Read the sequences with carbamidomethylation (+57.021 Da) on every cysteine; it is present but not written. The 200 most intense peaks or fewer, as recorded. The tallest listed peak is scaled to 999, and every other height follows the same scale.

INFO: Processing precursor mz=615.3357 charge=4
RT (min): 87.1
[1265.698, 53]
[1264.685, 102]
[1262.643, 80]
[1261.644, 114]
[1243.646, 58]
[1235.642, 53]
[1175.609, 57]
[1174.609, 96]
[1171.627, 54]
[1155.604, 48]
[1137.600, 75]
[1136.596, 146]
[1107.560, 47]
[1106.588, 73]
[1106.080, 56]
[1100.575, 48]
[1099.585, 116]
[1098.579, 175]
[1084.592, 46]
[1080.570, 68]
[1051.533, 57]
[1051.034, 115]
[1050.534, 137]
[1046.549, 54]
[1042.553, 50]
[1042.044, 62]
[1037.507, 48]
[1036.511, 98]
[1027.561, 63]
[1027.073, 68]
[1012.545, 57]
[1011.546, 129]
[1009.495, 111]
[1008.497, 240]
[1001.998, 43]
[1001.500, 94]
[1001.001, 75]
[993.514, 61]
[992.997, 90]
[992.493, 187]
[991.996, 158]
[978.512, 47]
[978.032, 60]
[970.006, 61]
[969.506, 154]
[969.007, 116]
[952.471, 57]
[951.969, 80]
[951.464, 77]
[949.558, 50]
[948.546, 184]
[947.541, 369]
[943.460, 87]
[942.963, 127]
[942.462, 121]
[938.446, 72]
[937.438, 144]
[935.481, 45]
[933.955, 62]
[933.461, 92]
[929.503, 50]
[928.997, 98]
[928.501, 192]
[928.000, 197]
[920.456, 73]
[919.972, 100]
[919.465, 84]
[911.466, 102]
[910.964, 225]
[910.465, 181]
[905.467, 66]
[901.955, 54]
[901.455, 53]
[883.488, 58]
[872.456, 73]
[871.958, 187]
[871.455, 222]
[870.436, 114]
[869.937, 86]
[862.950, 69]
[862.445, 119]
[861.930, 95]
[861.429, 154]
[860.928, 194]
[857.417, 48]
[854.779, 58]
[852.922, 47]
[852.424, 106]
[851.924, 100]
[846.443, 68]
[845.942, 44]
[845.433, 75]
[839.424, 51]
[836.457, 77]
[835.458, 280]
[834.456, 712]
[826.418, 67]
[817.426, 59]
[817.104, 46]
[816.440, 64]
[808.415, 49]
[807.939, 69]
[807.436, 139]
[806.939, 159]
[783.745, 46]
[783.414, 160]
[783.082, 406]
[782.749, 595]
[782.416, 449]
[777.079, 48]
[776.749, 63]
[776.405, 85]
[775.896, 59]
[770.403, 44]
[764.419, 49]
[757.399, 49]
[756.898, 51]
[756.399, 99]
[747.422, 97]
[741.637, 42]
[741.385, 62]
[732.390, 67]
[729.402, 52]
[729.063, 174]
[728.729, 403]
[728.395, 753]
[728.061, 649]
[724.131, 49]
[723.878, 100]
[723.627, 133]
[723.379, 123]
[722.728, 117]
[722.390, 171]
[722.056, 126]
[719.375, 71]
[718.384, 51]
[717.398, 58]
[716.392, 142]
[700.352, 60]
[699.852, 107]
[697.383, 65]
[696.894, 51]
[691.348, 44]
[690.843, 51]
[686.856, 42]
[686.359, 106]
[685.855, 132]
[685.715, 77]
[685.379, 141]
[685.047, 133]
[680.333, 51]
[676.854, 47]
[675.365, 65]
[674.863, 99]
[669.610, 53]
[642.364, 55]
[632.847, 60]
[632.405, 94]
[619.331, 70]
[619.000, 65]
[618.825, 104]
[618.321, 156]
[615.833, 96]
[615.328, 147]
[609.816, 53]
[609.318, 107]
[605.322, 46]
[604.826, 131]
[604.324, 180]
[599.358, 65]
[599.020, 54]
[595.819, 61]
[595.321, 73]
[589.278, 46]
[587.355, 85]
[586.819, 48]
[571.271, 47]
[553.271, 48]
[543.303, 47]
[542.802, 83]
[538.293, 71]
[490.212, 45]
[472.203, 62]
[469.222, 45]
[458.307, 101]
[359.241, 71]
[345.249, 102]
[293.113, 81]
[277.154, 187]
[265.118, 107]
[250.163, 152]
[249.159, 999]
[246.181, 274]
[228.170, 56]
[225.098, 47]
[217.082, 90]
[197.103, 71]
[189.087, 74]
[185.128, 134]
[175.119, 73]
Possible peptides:
1. LYEEEIRILQSHISDTSVVVK, probability 99%
Mods: none; Bonds covered: 13 of 20; Organism: Homo sapiens
Matched peaks: 246.181 is y2; 345.249 is y3; 747.422 is y7; 834.456 is y8; 947.541 is y9; 1084.592 is y10; 542.802 is y10^2; 1171.627 is y11; 599.020 is y16^3; 1027.073 is y18^2; 685.047 is y18^3; 728.061 is y19^3; 782.416 is y20^3; 277.154 is b2; 933.461 is b7; 1046.549 is b8; 756.399 is b12^2; 228.170 is y2-H2O; 816.440 is y8-H2O; 817.426 is y8-NH3; 249.159 is a2; 905.467 is a7; 250.163 is a2 isotope; 543.303 is y10^2 isotope; 599.358 is y16^3 isotope; 685.379 is y18^3 isotope; 685.715 is y18^3 2nd isotope; 728.395 is y19^3 isotope; 728.729 is y19^3 2nd isotope; 729.063 is y19^3 3rd isotope; 756.898 is b12^2 isotope; 757.399 is b12^2 2nd isotope; 782.749 is y20^3 isotope; 783.082 is y20^3 2nd isotope; 783.414 is y20^3 3rd isotope; 835.458 is y8 isotope; 836.457 is y8 2nd isotope; 948.546 is y9 isotope; 949.558 is y9 2nd isotope

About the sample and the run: The material is from Homo sapiens. Experimental condition: material: hair. Enzymatic digestion was performed using trypsin. Instrument = Q Exactive; fragmentation = HCD.